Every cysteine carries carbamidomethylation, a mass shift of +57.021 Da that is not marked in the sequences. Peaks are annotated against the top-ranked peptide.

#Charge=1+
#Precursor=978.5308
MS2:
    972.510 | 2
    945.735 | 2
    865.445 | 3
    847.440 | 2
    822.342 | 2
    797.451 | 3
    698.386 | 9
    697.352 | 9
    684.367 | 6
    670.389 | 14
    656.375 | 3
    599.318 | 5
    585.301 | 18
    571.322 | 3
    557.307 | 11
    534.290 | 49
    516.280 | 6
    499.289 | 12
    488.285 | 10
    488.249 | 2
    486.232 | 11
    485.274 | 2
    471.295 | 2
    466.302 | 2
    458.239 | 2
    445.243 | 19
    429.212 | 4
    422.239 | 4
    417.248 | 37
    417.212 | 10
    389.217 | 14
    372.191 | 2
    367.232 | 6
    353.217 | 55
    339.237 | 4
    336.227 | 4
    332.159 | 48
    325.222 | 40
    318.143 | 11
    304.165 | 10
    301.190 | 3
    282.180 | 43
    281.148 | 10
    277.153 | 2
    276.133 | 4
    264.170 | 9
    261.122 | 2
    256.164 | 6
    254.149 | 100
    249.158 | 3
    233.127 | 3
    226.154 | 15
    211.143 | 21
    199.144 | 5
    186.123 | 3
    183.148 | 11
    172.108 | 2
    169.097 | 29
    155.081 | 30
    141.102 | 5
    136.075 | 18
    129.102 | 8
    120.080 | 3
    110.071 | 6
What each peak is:
| m/z | ion |
|---|---|
| 281.148 | y2 |
| 534.290 | y5 |
| 697.352 | y6 |
| 865.445 | y8 |
| 211.143 | b2 |
| 282.180 | b3 |
| 445.243 | b4 |
| 599.318 | b6 |
| 698.386 | b7 |
| 797.451 | b8 |
| 183.148 | a2 |
| 417.248 | a4 |
| 571.322 | a6 |
| 670.389 | a7 |
| 254.149 | PGV internal |
| 256.164 | GVV internal |
| 318.143 | YPG internal |
| 332.159 | PAY internal |
| 353.217 | PGVV internal |
| 417.212 | YPGV internal |
| 429.212 | PAYP internal |
| 486.232 | PAYPG internal |
| 585.301 | PAYPGV internal |
| 136.075 | imm Y |
Candidates:
#1 IPAYPGVVY - 0.99
Mods: none
Chemical formula: C49H71N9O12
Matched intensity: 65%
Bonds covered: 7 of 8
Precursor neutral mass: 977.524 Da
Residues whose order the peaks leave open: P5-G6

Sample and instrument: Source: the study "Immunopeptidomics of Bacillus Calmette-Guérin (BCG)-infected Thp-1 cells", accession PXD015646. Experimental condition: organism: Homo sapiens infected with Mycobacterium bovis BCG; strain: THP-1; material: macrophage-like cells (PMA-differentiated); treatment: infection with BCG-GFP; extract: HLA class I-bound peptides (W6/32 immunoprecipitation); fraction: pooled even HPLC fractions. Protease: none. Acquisition instrument: Orbitrap Fusion Lumos.